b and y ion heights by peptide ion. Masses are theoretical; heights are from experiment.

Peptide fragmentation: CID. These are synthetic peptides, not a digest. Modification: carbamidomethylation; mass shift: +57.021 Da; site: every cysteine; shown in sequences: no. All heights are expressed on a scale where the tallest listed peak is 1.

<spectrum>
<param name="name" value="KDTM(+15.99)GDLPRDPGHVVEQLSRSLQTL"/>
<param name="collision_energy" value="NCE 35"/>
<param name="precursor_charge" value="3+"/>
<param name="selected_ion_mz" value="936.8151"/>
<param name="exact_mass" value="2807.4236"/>
<mz_values>345.177 359.216 361.208 389.176 402.732 459.274 474.292 492.212 523.304 549.234 561.324 573.266 621.793 637.359 650.304 664.261 686.893 717.425 718.833 755.423 768.367 777.345 804.457 817.901 832.460 874.398 882.423 917.541 946.452 1002.994 1016.550 1030.499 1045.600 1046.510 1073.092 1124.561 1130.606 1145.526 1159.117 1168.077 1174.643 1224.619 1232.634 1242.578 1273.711 1299.600 1339.172 1340.672 1372.779 1436.659 1509.838 1535.727 1566.860 1663.913 1778.940</mz_values>
<intensity_values>0.030 0.012 0.038 0.016 0.019 0.019 0.020 0.046 0.010 0.027 0.030 0.393 0.018 0.027 0.056 0.281 0.060 0.192 0.186 0.072 0.267 0.114 0.270 0.372 1.000 0.090 0.207 0.236 0.019 0.084 0.260 0.040 0.173 0.177 0.747 0.136 0.066 0.777 0.085 0.071 0.261 0.302 0.039 0.039 0.296 0.035 0.013 0.164 0.129 0.013 0.010 0.012 0.003 0.229 0.017</intensity_values>
<label>"b3" "y6(2+)" "y3" "b7(2+)" "y7(2+)" "y8(2+)" "y4" "b4" "y9(2+)" "b5" "y5" "b10(2+)" "b11(2+)" "y11(2+)" "b12(2+)" "b6" "y12(2+)" "y6" "b13(2+)" "y13(2+)" "b14(2+)" "b7" "y7" "b15(2+)" "y15(2+)" "b8" "b16(2+)" "y8" "b17(2+)" "b18(2+)" "y18(2+)" "b9" "y9" "b19(2+)" "y19(2+)" "b20(2+)" "y20(2+)" "b10" "y21(2+)" "b21(2+)" "y10" "b22(2+)" "y22(2+)" "b11" "y11" "b12" "b24(2+)" "y24(2+)" "y12" "b13" "y13" "b14" "y14" "y15" "y16"</label>
</spectrum>

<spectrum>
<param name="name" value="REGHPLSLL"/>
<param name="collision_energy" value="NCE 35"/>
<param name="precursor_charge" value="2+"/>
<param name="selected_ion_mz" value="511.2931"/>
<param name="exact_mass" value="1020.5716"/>
<mz_values>240.619 245.186 286.151 289.146 332.218 340.211 343.172 345.688 389.204 433.243 445.746 480.231 542.355 577.284 679.414 690.368 736.435 777.400 865.478 890.484</mz_values>
<intensity_values>0.010 0.044 0.022 0.071 0.646 0.001 0.012 0.589 0.785 0.001 0.496 1.000 0.464 0.024 0.004 0.302 0.015 0.078 0.003 0.020</intensity_values>
<label>"b4(2+)" "y2" "b2" "b5(2+)" "y3" "y6(2+)" "b3" "b6(2+)" "b7(2+)" "y8(2+)" "b8(2+)" "b4" "y5" "b5" "y6" "b6" "y7" "b7" "y8" "b8"</label>
</spectrum>

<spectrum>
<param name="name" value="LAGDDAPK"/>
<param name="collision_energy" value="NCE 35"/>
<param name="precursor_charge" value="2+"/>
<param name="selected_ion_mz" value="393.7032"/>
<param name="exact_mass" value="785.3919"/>
<mz_values>147.113 185.128 215.618 242.150 244.166 273.132 301.643 315.203 337.161 357.177 430.230 472.204 543.241 545.257 602.278 640.294 673.315</mz_values>
<intensity_values>0.012 0.301 0.003 0.019 0.023 0.001 0.005 0.046 0.016 0.036 0.034 0.034 0.015 0.035 1.000 0.007 0.208</intensity_values>
<label>"y1" "b2" "y4(2+)" "b3" "y2" "y5(2+)" "y6(2+)" "y3" "y7(2+)" "b4" "y4" "b5" "b6" "y5" "y6" "b7" "y7"</label>
</spectrum>

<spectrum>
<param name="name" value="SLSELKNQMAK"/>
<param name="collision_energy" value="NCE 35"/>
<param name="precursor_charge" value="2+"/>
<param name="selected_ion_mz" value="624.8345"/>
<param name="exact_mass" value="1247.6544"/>
<mz_values>201.123 218.150 288.155 296.150 349.190 360.197 416.739 417.198 450.743 477.249 481.260 516.263 524.776 530.282 551.782 581.318 591.292 658.377 719.387 772.420 832.471 900.479 961.514 1031.519 1048.546 1102.556 1161.630</mz_values>
<intensity_values>0.079 0.057 0.028 0.009 0.052 0.008 0.181 0.181 0.007 0.045 0.047 0.064 1.000 0.058 0.019 0.099 0.377 0.019 0.400 0.042 0.359 0.069 0.123 0.119 0.299 0.148 0.001</intensity_values>
<label>"b2" "y2" "b3" "y5(2+)" "y3" "y6(2+)" "y7(2+)" "b4" "b8(2+)" "y4" "y8(2+)" "b9(2+)" "y9(2+)" "b5" "b10(2+)" "y10(2+)" "y5" "b6" "y6" "b7" "y7" "b8" "y8" "b9" "y9" "b10" "y10"</label>
</spectrum>

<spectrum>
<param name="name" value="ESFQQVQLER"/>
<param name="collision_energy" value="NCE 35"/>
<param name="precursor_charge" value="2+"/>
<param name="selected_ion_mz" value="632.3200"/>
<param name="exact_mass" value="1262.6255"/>
<mz_values>175.119 217.082 304.162 322.690 364.150 386.719 417.246 450.749 492.209 524.283 545.304 567.799 620.267 644.373 719.336 772.431 847.394 900.490 960.479 1047.558 1089.521 1134.590</mz_values>
<intensity_values>0.001 0.009 0.222 0.002 0.018 0.002 0.507 0.094 0.045 0.324 1.000 0.025 0.070 0.566 0.125 0.520 0.099 0.151 0.070 0.029 0.078 0.001</intensity_values>
<label>"y1" "b2" "y2" "y5(2+)" "b3" "y6(2+)" "y3" "y7(2+)" "b4" "y8(2+)" "y4" "y9(2+)" "b5" "y5" "b6" "y6" "b7" "y7" "b8" "y8" "b9" "y9"</label>
</spectrum>

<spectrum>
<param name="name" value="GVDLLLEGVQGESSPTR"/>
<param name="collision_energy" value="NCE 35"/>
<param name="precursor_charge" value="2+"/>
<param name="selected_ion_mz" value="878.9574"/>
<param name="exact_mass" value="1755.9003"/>
<mz_values>272.124 276.167 373.219 385.208 431.207 460.251 480.741 498.292 509.252 547.283 573.773 611.376 630.315 676.326 686.857 733.348 740.419 743.399 797.440 800.912 850.447 861.406 896.509 960.474 1017.496 1024.567 1081.589 1146.539 1210.631 1259.623 1297.663 1372.707 1384.695 1481.748 1485.791 1582.796 1600.818</mz_values>
<intensity_values>0.015 0.006 0.293 0.037 0.004 0.428 0.040 0.117 0.018 0.453 0.003 0.168 0.010 0.157 0.020 0.987 0.487 0.041 0.190 0.011 0.044 0.958 0.476 0.209 1.000 0.408 0.122 0.471 0.353 0.304 0.365 0.061 0.223 0.010 0.001 0.035 0.001</intensity_values>
<label>"b3" "y2" "y3" "b4" "y8(2+)" "y4" "y9(2+)" "b5" "y10(2+)" "y5" "y11(2+)" "b6" "y12(2+)" "y6" "y13(2+)" "y7" "b7" "y14(2+)" "b8" "y15(2+)" "y16(2+)" "y8" "b9" "y9" "y10" "b10" "b11" "y11" "b12" "y12" "b13" "y13" "b14" "b15" "y14" "b16" "y15"</label>
</spectrum>

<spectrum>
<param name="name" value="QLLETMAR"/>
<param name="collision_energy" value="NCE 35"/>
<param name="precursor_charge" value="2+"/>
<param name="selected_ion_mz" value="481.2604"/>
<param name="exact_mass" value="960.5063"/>
<mz_values>175.119 242.150 246.156 304.147 355.234 360.689 377.197 417.231 478.244 585.324 607.287 716.365 720.371 787.402 833.455</mz_values>
<intensity_values>0.286 0.283 0.497 0.040 0.164 0.585 0.650 0.042 0.178 0.019 1.000 0.031 0.825 0.050 0.037</intensity_values>
<label>"y1" "b2" "y2" "y5(2+)" "b3" "y6(2+)" "y3" "y7(2+)" "y4" "b5" "y5" "b6" "y6" "b7" "y7"</label>
</spectrum>

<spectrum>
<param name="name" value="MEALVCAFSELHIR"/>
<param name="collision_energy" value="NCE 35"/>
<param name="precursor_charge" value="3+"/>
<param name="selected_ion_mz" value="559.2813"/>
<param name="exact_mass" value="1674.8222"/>
<mz_values>175.119 213.135 261.090 269.677 288.203 332.127 334.198 377.714 425.262 445.212 451.248 486.767 538.346 544.280 566.782 616.316 667.389 672.858 694.820 704.311 708.377 751.363 754.421 772.898 775.348 901.489 922.416 972.526 1132.557 1138.491 1231.625 1251.575</mz_values>
<intensity_values>0.009 0.006 0.181 0.004 0.020 0.104 0.004 0.019 0.030 0.044 0.019 0.024 0.035 0.053 0.054 0.353 0.019 0.298 0.009 0.013 1.000 0.009 0.039 0.458 0.021 0.035 0.009 0.006 0.006 0.004 0.001 0.002</intensity_values>
<label>"y1" "y3(2+)" "b2" "y4(2+)" "y2" "b3" "y5(2+)" "y6(2+)" "y3" "b4" "y7(2+)" "y8(2+)" "y4" "b5" "y9(2+)" "y10(2+)" "y5" "y11(2+)" "b12(2+)" "b6" "y12(2+)" "b13(2+)" "y6" "y13(2+)" "b7" "y7" "b8" "y8" "y9" "b10" "y10" "b11"</label>
</spectrum>

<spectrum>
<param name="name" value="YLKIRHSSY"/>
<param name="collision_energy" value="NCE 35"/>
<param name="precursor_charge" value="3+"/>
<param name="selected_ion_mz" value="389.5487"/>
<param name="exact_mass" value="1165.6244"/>
<mz_values>182.081 203.128 247.106 269.113 277.155 325.156 337.721 356.145 381.698 405.250 406.250 445.746 449.767 493.204 493.283 502.288 518.334 649.305 674.435 762.389 811.494</mz_values>
<intensity_values>0.274 0.001 0.001 0.041 0.064 0.004 0.019 0.014 0.018 0.004 0.075 0.524 0.125 1.000 1.000 0.422 0.005 0.004 0.005 0.011 0.002</intensity_values>
<label>"y1" "b3(2+)" "y4(2+)" "y2" "b2" "y5(2+)" "b5(2+)" "y3" "y6(2+)" "b3" "b6(2+)" "y7(2+)" "b7(2+)" "y4" "b8(2+)" "y8(2+)" "b4" "y5" "b5" "y6" "b6"</label>
</spectrum>

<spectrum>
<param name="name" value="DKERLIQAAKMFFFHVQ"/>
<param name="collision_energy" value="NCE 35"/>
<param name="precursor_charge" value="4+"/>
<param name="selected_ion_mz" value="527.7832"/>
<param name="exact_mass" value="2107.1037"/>
<mz_values>177.096 187.090 192.106 244.129 246.145 252.485 265.140 265.640 295.171 321.682 339.174 373.172 378.224 383.204 385.228 385.532 409.211 412.708 428.908 442.253 451.897 477.931 478.228 513.291 527.287 529.273 530.272 542.276 575.976 577.338 577.794 579.320 613.313 621.663 642.357 642.858 654.685 665.033 677.341 677.342 716.392 733.884 755.441 789.927 790.426 824.409 863.461 868.477 883.500 931.990 932.998 954.537 955.449 981.525 1025.574 1083.544 1153.669 1154.582 1225.619 1353.677</mz_values>
<intensity_values>0.003 0.011 0.001 0.034 0.129 0.018 0.022 0.022 0.021 0.028 0.020 0.024 0.143 0.058 0.054 0.054 0.017 0.141 0.095 0.096 0.027 0.282 0.282 0.347 0.001 0.001 0.025 0.026 0.056 0.270 0.270 0.175 0.145 1.000 0.140 0.140 0.632 0.029 0.602 0.602 0.045 0.044 0.058 0.020 0.040 0.203 0.260 0.009 0.022 0.062 0.029 0.023 0.069 0.016 0.069 0.007 0.001 0.004 0.001 0.001</intensity_values>
<label>"b4(3+)" "b3(2+)" "y3(2+)" "b2" "y2" "b6(3+)" "b4(2+)" "y4(2+)" "b7(3+)" "b5(2+)" "y5(2+)" "b3" "b6(2+)" "y3" "b10(3+)" "y9(3+)" "y10(3+)" "y6(2+)" "b11(3+)" "b7(2+)" "y11(3+)" "b12(3+)" "y7(2+)" "b9(2+)" "y13(3+)" "b4" "y4" "y8(2+)" "b14(3+)" "b10(2+)" "y9(2+)" "y14(3+)" "y10(2+)" "b15(3+)" "b5" "b11(2+)" "b16(3+)" "y16(3+)" "y5" "y11(2+)" "b12(2+)" "y12(2+)" "b6" "b13(2+)" "y13(2+)" "y6" "b14(2+)" "y14(2+)" "b7" "b15(2+)" "y15(2+)" "b8" "y7" "b16(2+)" "b9" "y8" "b10" "y9" "y10" "y11"</label>
</spectrum>

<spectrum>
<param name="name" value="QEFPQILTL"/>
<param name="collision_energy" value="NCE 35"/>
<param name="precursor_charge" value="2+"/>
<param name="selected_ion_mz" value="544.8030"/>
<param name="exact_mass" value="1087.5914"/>
<mz_values>233.150 258.108 346.234 405.177 459.318 502.230 587.376 630.288 684.429 743.372 831.497 856.456 957.504 960.540</mz_values>
<intensity_values>0.588 0.025 0.444 0.141 0.134 0.025 0.007 0.166 0.172 0.863 0.009 1.000 0.127 0.003</intensity_values>
<label>"y2" "b2" "y3" "b3" "y4" "b4" "y5" "b5" "y6" "b6" "y7" "b7" "b8" "y8"</label>
</spectrum>

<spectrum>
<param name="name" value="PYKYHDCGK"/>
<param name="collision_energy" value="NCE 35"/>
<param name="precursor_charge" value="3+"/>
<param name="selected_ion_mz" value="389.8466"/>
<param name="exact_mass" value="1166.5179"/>
<mz_values>147.113 182.586 195.113 204.134 240.100 261.123 276.644 308.629 345.174 364.165 389.218 390.161 402.687 454.208 479.192 482.703 511.213 535.740 552.282 616.251 689.341 779.314 804.367</mz_values>
<intensity_values>0.106 0.015 0.023 0.034 0.058 0.302 0.064 0.125 0.195 0.399 0.005 0.056 0.193 0.400 0.264 0.158 0.275 1.000 0.035 0.061 0.008 0.077 0.006</intensity_values>
<label>"y1" "y3(2+)" "b3(2+)" "y2" "y4(2+)" "b2" "b4(2+)" "y5(2+)" "b5(2+)" "y3" "b3" "y6(2+)" "b6(2+)" "y7(2+)" "y4" "b7(2+)" "b8(2+)" "y8(2+)" "b4" "y5" "b5" "y6" "b6"</label>
</spectrum>

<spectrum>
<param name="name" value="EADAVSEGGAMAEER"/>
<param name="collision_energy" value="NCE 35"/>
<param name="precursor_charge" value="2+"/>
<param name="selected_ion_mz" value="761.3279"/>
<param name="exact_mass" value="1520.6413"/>
<mz_values>304.162 316.114 382.174 387.151 410.685 433.204 475.206 486.219 504.241 518.722 568.256 573.251 603.775 635.282 661.288 696.807 702.294 706.319 763.340 816.337 820.362 887.374 949.404 1018.415 1036.436 1089.452 1135.505 1206.542 1218.494 1321.569 1347.537 1392.606</mz_values>
<intensity_values>0.062 0.024 0.001 0.056 0.001 0.108 0.001 0.169 0.182 0.004 0.019 0.040 0.015 0.213 0.024 0.008 0.109 0.109 0.001 0.024 0.455 0.073 0.189 0.120 1.000 0.069 0.121 0.022 0.038 0.011 0.021 0.002</intensity_values>
<label>"y2" "b3" "y7(2+)" "b4" "y8(2+)" "y3" "y9(2+)" "b5" "y4" "y10(2+)" "y11(2+)" "b6" "y12(2+)" "y5" "y13(2+)" "y14(2+)" "b7" "y6" "y7" "b9" "y8" "b10" "y9" "b11" "y10" "b12" "y11" "y12" "b13" "y13" "b14" "y14"</label>
</spectrum>

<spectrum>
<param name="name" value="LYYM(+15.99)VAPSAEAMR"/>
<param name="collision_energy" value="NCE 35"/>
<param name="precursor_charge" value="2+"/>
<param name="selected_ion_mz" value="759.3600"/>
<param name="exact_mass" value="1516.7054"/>
<mz_values>277.155 306.159 377.197 381.184 416.703 440.218 506.239 539.755 577.276 587.253 621.286 664.308 686.322 702.818 761.361 832.398 854.412 931.467 941.444 1012.481 1078.502 1141.523 1212.561 1241.565 1343.601 1404.629</mz_values>
<intensity_values>0.027 0.025 0.089 0.005 0.072 0.066 0.065 0.045 0.047 0.161 0.651 0.038 0.461 0.046 0.020 1.000 0.034 0.326 0.024 0.038 0.185 0.033 0.029 0.077 0.048 0.002</intensity_values>
<label>"b2" "y2" "y3" "y7(2+)" "y8(2+)" "b3" "y4" "y10(2+)" "y5" "b4" "y11(2+)" "y6" "b5" "y12(2+)" "y7" "y8" "b7" "y9" "b8" "b9" "y10" "b10" "b11" "y11" "b12" "y12"</label>
</spectrum>